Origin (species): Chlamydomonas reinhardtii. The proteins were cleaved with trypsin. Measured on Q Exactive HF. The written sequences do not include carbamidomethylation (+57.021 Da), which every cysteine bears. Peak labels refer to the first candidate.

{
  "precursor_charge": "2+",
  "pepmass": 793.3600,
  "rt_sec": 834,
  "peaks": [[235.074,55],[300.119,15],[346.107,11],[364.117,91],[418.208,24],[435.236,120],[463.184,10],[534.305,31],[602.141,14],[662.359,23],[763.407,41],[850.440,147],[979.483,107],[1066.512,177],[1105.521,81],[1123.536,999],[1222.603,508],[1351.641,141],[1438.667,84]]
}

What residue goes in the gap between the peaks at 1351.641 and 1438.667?
Difference 87.026, in line with serine (S) (residue mass 87.032).

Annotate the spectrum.
435.236 [y3]; 534.305 [y4]; 662.359 [y5]; 763.407 [y6]; 850.440 [y7]; 979.483 [y8]; 1066.512 [y9]; 1123.536 [y10]; 1222.603 [y11]; 1351.641 [y12]; 1438.667 [y13]; 235.074 [b2]; 364.117 [b3]; 463.184 [b4]; 418.208 [y3-NH3]; 1105.521 [y10-H2O]; 300.119 [b3-CH4SO]; 346.107 [b3-H2O]

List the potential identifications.
M[Oxidation]SEVGSESTQVPYR [99%]

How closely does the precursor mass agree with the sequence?
Computed m/z 793.3618, giving -2.2 ppm error.

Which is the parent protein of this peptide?
Uncharacterized protein (CHLRE_06g250100v5, A8HYV3), residues 116 to 129; number of other genes with the same peptide: 1.